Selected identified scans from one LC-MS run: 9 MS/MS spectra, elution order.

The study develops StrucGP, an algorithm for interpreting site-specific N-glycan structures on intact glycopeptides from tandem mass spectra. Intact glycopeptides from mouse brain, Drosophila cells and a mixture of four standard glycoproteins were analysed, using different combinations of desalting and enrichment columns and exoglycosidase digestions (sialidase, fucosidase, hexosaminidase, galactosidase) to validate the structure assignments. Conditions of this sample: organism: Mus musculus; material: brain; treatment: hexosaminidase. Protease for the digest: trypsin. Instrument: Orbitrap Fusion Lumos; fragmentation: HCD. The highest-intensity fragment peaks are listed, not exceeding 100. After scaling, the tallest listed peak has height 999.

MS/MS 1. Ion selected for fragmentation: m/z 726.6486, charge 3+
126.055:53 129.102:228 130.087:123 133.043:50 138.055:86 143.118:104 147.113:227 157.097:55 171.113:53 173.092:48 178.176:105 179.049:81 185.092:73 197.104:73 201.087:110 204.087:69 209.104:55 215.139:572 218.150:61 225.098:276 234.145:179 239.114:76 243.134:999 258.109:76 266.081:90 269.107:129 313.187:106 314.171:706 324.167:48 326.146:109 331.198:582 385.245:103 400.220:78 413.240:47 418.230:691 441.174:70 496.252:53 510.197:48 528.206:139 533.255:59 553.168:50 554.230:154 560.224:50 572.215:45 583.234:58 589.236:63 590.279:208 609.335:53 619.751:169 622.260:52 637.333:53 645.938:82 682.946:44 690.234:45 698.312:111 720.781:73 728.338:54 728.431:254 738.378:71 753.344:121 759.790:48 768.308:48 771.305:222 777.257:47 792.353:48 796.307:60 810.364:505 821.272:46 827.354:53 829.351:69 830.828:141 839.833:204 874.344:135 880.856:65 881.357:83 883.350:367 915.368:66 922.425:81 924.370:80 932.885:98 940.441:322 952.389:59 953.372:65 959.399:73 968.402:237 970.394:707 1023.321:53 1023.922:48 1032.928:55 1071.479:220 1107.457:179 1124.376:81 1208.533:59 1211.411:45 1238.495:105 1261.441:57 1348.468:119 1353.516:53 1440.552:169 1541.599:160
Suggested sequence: LEAVSHTSDMHC(cam)GYGDSPSK (99%)
Elemental formula: C89H136N26O34S2
Theoretical neutral mass: 2176.9154 Da
Bonds covered: 19 of 19
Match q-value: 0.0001
Protein match: Adenylyl cyclase-associated protein 1 (Cap1, P40124)
Position in protein: 18-37
Peak labels: y(1) (147.113), y(2) (234.145), y(3) (331.198), y(4) (418.230), y(5) (533.255), y(6) (590.279), y(7) (753.344), y(8) (810.364), y(9) (970.394), y(10) (1107.457), y(10) 2+ (554.230), y(11) (1238.495), y(11) 2+ (619.751), y(12) (1353.516), y(13) (1440.552), y(13) 2+ (720.781), y(14) (1541.599), y(14) 2+ (771.305), y(15) 2+ (839.833), y(16) 2+ (883.350), y(17) 2+ (932.885), y(17) 3+ (622.260), y(18) 2+ (968.402), y(18) 3+ (645.938), y(19) 2+ (1032.928), b(2) (243.134), b(3) (314.171), b(4) (413.240), b(6) (637.333), b(7) (738.378), b(9) (940.441), b(10) (1071.479), b(11) (1208.533), b(16) 2+ (880.856), b(17) 2+ (924.370), y(1)-H2O (129.102), y(1)-NH3 (130.087), y(3)-H2O (313.187), y(3)-H2O 2+ (157.097), y(4)-H2O (400.220), y(8)-H2O (792.353), y(9)-H2O (952.389), y(9)-NH3 (953.372), y(15)-H2O 2+ (830.828), y(16)-H2O 2+ (874.344), y(18)-H2O 2+ (959.399), y(19)-H2O 2+ (1023.922), b(9)-H2O (922.425), b(17)-H2O 2+ (915.368), a(2) (215.139), a(4) (385.245), a(6) (609.335), int(AV-CO) (143.118), int(AV) (171.113), int(EA-CO) (173.092), int(SP) (185.092), int(SH-CO) (197.104), int(EA) (201.087), int(SH) (225.098), int(HT) (239.114), int(MH) (269.107), int(VSH) (324.167), int(SHT) (326.146), int(HTSD) (441.174), C(cam) immonium (133.043), b(16) 2+ isotope (881.357)

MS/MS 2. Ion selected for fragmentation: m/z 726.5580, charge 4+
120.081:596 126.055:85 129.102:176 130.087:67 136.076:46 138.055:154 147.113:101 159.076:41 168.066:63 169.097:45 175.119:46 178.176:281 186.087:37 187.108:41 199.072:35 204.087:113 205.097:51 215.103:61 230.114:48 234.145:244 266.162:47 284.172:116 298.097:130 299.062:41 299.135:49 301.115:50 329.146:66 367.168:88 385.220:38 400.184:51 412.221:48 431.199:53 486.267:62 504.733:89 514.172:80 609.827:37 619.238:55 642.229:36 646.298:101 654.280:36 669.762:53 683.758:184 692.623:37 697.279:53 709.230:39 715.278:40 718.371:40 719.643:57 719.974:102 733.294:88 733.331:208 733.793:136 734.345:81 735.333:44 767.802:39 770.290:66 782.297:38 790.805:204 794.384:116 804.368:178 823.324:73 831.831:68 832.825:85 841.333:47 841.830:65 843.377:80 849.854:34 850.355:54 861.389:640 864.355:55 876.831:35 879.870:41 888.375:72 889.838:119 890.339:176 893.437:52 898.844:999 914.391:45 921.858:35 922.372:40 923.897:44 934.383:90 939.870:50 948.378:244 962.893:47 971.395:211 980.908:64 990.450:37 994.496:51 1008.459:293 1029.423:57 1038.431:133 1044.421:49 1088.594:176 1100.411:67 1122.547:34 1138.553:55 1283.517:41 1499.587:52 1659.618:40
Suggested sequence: HC(cam)TDQQSENHEVDTDVFGASC(cam)TTHK (99%)
Elemental formula: C116H175N37O47S2
Theoretical neutral mass: 2902.1882 Da
Bonds covered: 20 of 24
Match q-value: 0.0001
Protein match: RAB7A-interacting MON1-CCZ1 complex subunit 1 (Rimoc1, Q8BR90)
Position in protein: 224-248
Peak labels: y(1) (147.113), y(2) (284.172), y(3) (385.220), y(4) (486.267), y(5) (646.298), y(6) (733.331), y(6) 2+ (367.168), y(7) (804.368), y(8) (861.389), y(8) 2+ (431.199), y(9) (1008.459), y(9) 2+ (504.733), b(2) (298.097), b(4) (514.172), b(5) (642.229), b(6) (770.290), b(9) (1100.411), b(10) 2+ (619.238), b(11) 2+ (683.758), b(12) 2+ (733.294), b(13) 2+ (790.805), b(14) 2+ (841.333), b(15) 2+ (898.844), b(16) 2+ (948.378), y(1)-H2O (129.102), y(1)-NH3 (130.087), y(2)-H2O (266.162), y(8)-H2O (843.377), y(9)-H2O (990.450), b(13)-NH3 2+ (782.297), b(14)-NH3 2+ (832.825), b(15)-H2O 2+ (889.838), b(15)-NH3 2+ (890.339), b(16)-NH3 2+ (939.870), int(AS) (159.076), int(VD-CO) (187.108), int(FG) (205.097), int(VD) (215.103), F immonium (120.081), b(12) 2+ isotope (733.793), b(14) 2+ isotope (841.830)

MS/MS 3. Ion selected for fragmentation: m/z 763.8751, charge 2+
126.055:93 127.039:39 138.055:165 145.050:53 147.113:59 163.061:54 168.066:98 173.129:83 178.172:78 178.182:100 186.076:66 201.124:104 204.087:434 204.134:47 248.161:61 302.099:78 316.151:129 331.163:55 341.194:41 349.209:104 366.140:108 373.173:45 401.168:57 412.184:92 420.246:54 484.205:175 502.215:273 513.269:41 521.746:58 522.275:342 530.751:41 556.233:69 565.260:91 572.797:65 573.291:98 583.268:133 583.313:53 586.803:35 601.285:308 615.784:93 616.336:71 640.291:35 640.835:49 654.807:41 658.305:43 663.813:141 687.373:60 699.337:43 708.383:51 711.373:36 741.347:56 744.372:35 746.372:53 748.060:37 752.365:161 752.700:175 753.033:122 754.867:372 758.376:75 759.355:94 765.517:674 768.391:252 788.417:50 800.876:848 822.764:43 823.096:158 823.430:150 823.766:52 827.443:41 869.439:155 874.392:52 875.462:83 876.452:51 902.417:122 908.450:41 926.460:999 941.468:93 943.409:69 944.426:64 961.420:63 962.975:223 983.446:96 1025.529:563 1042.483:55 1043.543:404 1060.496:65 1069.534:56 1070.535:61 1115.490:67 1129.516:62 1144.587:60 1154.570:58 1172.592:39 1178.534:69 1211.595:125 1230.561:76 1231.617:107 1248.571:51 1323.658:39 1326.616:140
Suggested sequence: SLDGEVGTGQYATTK (99%)
Elemental formula: C64H103N17O26
Theoretical neutral mass: 1525.7260 Da
Bonds covered: 13 of 14
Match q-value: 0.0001
Peak labels: y(1) (147.113), y(2) (248.161), y(3) (349.209), y(4) (420.246), y(5) (583.313), y(6) (711.373), y(7) (768.391), y(8) (869.439), y(9) (926.460), y(10) (1025.529), y(10) 2+ (513.269), y(11) (1154.570), y(12) (1211.595), y(13) (1326.616), y(13) 2+ (663.813), b(2) (201.124), b(3) (316.151), b(4) (373.173), b(5) (502.215), b(6) (601.285), b(7) (658.305), b(8) (759.355), b(10) (944.426), b(12) (1178.534), y(9)-H2O (908.450), y(13)-H2O 2+ (654.807), b(5)-H2O (484.205), b(6)-H2O (583.268), b(7)-H2O (640.291), b(8)-H2O (741.347), a(2) (173.129), a(6) (573.291), prec-H2O 2+ (754.867), int(DGE) (302.099), int(DGEV) (401.168)

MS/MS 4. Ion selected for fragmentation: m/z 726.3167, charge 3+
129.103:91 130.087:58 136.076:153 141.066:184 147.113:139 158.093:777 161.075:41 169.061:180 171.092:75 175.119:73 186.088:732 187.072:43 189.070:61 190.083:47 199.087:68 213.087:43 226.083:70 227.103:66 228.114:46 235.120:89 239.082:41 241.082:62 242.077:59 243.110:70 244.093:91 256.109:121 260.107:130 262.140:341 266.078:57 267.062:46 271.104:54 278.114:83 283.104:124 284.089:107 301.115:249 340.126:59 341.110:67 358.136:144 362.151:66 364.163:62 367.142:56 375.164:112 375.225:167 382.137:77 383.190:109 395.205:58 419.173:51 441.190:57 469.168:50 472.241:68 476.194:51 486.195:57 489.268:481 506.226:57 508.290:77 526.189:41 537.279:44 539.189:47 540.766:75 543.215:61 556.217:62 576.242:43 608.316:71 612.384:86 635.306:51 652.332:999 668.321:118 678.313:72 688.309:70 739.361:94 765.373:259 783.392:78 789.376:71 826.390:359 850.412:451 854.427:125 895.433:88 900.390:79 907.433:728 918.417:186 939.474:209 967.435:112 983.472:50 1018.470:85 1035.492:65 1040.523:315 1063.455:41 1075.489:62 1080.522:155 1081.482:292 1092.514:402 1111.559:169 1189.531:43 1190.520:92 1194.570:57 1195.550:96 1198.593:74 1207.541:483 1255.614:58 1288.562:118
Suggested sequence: ENVPHEPDYEDSPC(cam)LYGR (90%)
Elemental formula: C93H133N25O34S
Theoretical neutral mass: 2175.9167 Da
Bonds covered: 7 of 17
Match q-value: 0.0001
Protein match: Phosphatase and actin regulator 1 (Phactr1, Q2M3X8)
Position in protein: 377-394
Peak labels: y(1) (175.119), y(3) (395.205), y(4) (508.290), y(5) (668.321), y(6) (765.373), y(6) 2+ (383.190), y(8) (967.435), b(2) (244.093), y(1)-NH3 (158.093), b(2)-H2O (226.083), b(6)-H2O (688.309), b(8)-H2O (900.390), b(9)-H2O (1063.455), Y immonium (136.076)

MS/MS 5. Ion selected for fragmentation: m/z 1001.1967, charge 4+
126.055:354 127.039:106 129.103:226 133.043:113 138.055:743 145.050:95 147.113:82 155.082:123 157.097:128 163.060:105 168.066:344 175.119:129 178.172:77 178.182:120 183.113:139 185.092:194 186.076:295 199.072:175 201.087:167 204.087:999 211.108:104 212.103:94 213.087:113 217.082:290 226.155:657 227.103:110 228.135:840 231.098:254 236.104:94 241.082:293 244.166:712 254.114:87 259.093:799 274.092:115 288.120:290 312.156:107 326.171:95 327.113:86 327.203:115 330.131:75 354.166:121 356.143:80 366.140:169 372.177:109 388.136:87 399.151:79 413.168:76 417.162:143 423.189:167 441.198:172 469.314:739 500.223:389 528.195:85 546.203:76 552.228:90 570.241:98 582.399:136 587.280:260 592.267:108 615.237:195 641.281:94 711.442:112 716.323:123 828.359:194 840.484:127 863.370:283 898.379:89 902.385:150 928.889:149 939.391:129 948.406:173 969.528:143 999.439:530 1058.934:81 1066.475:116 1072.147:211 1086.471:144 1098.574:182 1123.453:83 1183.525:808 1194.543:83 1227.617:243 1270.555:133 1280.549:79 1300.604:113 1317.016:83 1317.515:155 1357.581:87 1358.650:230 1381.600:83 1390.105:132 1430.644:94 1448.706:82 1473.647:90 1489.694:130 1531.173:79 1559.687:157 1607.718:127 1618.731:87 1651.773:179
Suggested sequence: EEISEAEPGGGSSGDGRPPEESTQEMMEEEEEIPKPK (99%)
Elemental formula: C163H257N43O70S2
Theoretical neutral mass: 4000.7314 Da
Bonds covered: 17 of 36
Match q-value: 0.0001
Protein match: Eukaryotic peptide chain release factor GTP-binding subunit ERF3A (Gspt1, Q8R050)
Position in protein: 162-198
Peak labels: y(1) (147.113), y(2) (244.166), y(4) (469.314), y(5) (582.399), y(6) (711.442), y(7) (840.484), y(8) (969.528), y(9) (1098.574), y(10) (1227.617), y(11) (1358.650), y(12) (1489.694), y(13) (1618.731), y(22) 2+ (1300.604), y(26) 2+ (1473.647), y(30) 2+ (1607.718), y(30) 3+ (1072.147), b(2) (259.093), b(3) (372.177), y(1)-H2O (129.103), y(2)-H2O (226.155), b(2)-H2O (241.082), b(3)-H2O (354.166), b(4)-H2O (441.198), b(5)-H2O (570.241), b(6)-H2O (641.281), a(2) (231.098), int(PGG) (212.103), int(SEA) (288.120), int(EAE) (330.131), int(PEE) (356.143), int(EEE) (388.136), int(SEAE) (417.162)

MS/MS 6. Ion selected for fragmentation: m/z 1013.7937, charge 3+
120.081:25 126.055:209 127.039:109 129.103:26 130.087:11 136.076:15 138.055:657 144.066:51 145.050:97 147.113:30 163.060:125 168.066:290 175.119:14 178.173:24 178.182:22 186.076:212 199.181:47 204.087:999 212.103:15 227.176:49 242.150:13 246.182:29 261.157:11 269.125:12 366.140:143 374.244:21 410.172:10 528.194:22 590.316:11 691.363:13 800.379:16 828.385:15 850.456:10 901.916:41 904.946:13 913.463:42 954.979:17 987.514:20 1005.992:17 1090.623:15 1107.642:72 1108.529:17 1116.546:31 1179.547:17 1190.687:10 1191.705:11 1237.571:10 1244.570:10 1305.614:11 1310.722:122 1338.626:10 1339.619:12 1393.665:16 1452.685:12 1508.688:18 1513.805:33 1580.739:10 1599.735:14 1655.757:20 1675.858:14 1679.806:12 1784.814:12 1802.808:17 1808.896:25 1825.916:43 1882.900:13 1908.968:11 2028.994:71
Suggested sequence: LQDTPGNLTADC(cam)TEGQTEGSC(cam)LTTDLNK (90%)
Elemental formula: C121H199N35O52S2
Theoretical neutral mass: 3038.3445 Da
Bonds covered: 9 of 27
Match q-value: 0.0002
Protein match: Islet cell autoantigen 1-like protein (Ica1l, Q3TY65)
Position in protein: 263-290
Peak labels: y(1) (147.113), y(2) (261.157), y(3) (374.244), y(5) (590.316), y(6) (691.363), y(10) (1108.529), y(11) (1237.571), y(12) (1338.626), b(2) (242.150), b(17) (1802.808), y(1)-H2O (129.103), y(1)-NH3 (130.087), y(12) isotope (1339.619)

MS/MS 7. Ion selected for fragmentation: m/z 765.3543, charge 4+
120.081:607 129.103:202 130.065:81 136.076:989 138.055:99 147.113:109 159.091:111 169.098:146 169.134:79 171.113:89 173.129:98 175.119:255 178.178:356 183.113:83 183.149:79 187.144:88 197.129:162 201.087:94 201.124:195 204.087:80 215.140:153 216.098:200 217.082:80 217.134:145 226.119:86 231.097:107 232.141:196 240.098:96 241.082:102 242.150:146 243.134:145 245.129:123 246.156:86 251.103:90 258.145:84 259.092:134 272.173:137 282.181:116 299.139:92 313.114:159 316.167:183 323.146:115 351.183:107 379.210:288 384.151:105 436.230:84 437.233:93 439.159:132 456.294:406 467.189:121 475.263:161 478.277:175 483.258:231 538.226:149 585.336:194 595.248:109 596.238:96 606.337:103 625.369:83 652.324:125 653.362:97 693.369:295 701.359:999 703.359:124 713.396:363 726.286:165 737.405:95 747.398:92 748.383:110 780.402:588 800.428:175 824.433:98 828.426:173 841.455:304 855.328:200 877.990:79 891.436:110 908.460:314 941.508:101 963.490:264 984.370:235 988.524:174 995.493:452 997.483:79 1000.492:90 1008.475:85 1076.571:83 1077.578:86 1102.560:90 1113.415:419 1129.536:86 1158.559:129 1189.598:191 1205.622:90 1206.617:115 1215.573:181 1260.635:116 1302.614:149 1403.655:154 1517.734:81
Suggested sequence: DHGEVGMEEEPFALGAEASNFQQEPIAR (99%)
Elemental formula: C131H196N36O47S
Theoretical neutral mass: 3057.3774 Da
Bonds covered: 19 of 27
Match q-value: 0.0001
Protein match: Synaptopodin (Synpo, Q8CC35)
Position in protein: 641-668
Peak labels: y(1) (175.119), y(2) (246.156), y(4) (456.294), y(5) (585.336), y(6) (713.396), y(7) (841.455), y(8) (988.524), y(9) (1102.560), y(10) (1189.598), y(11) (1260.635), y(14) (1517.734), y(26) 2+ (1403.655), b(4) (439.159), b(5) (538.226), b(6) (595.248), b(7) (726.286), b(8) (855.328), b(9) (984.370), b(10) (1113.415), y(7)-NH3 (824.433), int(ALG) (242.150), int(PIA) (282.181), int(PFA) (316.167), F immonium (120.081)

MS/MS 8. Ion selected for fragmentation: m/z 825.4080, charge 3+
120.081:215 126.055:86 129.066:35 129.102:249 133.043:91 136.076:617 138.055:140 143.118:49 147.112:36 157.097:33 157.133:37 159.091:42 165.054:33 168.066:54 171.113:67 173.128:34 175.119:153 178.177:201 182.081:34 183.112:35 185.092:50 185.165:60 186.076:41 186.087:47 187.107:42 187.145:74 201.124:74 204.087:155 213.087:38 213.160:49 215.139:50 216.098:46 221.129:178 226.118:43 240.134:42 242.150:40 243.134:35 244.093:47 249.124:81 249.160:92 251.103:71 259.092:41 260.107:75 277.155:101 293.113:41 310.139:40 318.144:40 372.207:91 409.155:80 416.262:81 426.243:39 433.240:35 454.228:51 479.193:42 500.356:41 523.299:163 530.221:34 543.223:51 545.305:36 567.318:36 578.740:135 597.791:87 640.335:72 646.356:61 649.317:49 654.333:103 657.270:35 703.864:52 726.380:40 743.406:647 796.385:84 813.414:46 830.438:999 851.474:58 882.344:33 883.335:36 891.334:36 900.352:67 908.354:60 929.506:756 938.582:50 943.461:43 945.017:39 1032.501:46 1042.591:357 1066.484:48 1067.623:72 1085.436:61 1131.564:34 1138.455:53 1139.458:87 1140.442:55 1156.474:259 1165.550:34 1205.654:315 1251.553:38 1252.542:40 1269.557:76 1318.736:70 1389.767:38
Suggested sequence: TFC(cam)FTNEGQALYLVSPTEIQR (99%)
Elemental formula: C110H168N28O35S
Theoretical neutral mass: 2473.1948 Da
Bonds covered: 15 of 20
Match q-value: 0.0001
Peak labels: y(1) (175.119), y(3) (416.262), y(4) (545.305), y(5) (646.356), y(6) (743.406), y(6) 2+ (372.207), y(7) (830.438), y(8) (929.506), y(9) (1042.591), y(10) (1205.654), y(11) (1318.736), y(12) (1389.767), b(2) (249.124), b(3) (409.155), b(5) (657.270), b(7) (900.352), b(9) (1085.436), b(10) (1156.474), b(11) (1269.557), y(6)-NH3 (726.380), y(7)-NH3 (813.414), b(7)-H2O (882.344), b(7)-NH3 (883.335), b(10)-H2O (1138.455), b(11)-H2O (1251.553), b(11)-NH3 (1252.542), a(2) (221.129), int(SP-CO) (157.097), int(SP) (185.092), int(LV-CO) (185.165), int(GQ) (186.087), int(VS) (187.107), int(LV) (213.160), int(EI-CO) (215.139), int(TN) (216.098), int(IQ) (242.150), int(EI) (243.134), int(NE) (244.093), int(LY-CO) (249.160), int(LY) (277.155), F immonium (120.081), C(cam) immonium (133.043), Y immonium (136.076)

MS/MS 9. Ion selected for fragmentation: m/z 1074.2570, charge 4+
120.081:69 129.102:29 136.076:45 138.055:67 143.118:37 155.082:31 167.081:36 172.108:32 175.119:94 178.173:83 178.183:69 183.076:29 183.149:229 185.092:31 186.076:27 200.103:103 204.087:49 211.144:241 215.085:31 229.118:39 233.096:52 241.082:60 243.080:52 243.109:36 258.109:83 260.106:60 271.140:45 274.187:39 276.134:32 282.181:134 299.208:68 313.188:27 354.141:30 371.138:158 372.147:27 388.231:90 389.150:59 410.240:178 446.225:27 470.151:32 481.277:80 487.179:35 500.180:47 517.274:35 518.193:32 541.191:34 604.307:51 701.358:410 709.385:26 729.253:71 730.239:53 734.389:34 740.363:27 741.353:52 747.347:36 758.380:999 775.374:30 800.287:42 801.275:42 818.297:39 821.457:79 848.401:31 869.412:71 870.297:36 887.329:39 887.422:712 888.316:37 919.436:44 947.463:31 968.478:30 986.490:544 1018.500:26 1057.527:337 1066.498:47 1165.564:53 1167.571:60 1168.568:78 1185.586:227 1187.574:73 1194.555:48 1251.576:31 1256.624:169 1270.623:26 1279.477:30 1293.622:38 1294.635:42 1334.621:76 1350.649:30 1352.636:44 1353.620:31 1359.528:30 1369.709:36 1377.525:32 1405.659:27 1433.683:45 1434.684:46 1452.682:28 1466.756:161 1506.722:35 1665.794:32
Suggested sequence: EMQENDASMQNVVFDYLHATAFQGTPLAQAVEGPSENVR (90%)
Elemental formula: C184H281N51O64S2
Theoretical neutral mass: 4292.9743 Da
Bonds covered: 17 of 38
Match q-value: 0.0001
Protein match: Cytochrome b-c1 complex subunit 1, mitochondrial (Uqcrc1, Q9CZ13)
Position in protein: 171-209
Peak labels: y(1) (175.119), y(2) (274.187), y(3) (388.231), y(4) (517.274), y(5) (604.307), y(6) (701.358), y(7) (758.380), y(8) (887.422), y(9) (986.490), y(10) (1057.527), y(11) (1185.586), y(12) (1256.624), y(13) (1369.709), y(14) (1466.756), b(3) (389.150), b(4) (518.193), b(7) (818.297), y(7)-H2O (740.363), y(7)-NH3 (741.353), y(8)-H2O (869.412), y(9)-H2O (968.478), y(11)-H2O (1167.571), y(11)-NH3 (1168.568), b(2)-H2O (243.080), b(3)-H2O (371.138), b(4)-H2O (500.180), b(6)-H2O (729.253), b(6)-NH3 (730.239), b(7)-H2O (800.287), b(7)-NH3 (801.275), b(8)-H2O (887.329), b(12)-H2O (1359.528), a(2) (233.096), int(GP) (155.082), int(PS-H2O) (167.081), int(AQ-CO) (172.108), int(PL-CO) (183.149), int(PS) (185.092), int(AQ) (200.103), int(PL) (211.144), int(VE) (229.118), int(QN) (243.109), int(QE) (258.109), int(MQ) (260.106), int(AQA) (271.140), int(FQ) (276.134), int(PLA) (282.181), int(NVV) (313.188), int(PLAQ) (410.240), int(PLAQA) (481.277), int(QEND) (487.179), F immonium (120.081), Y immonium (136.076)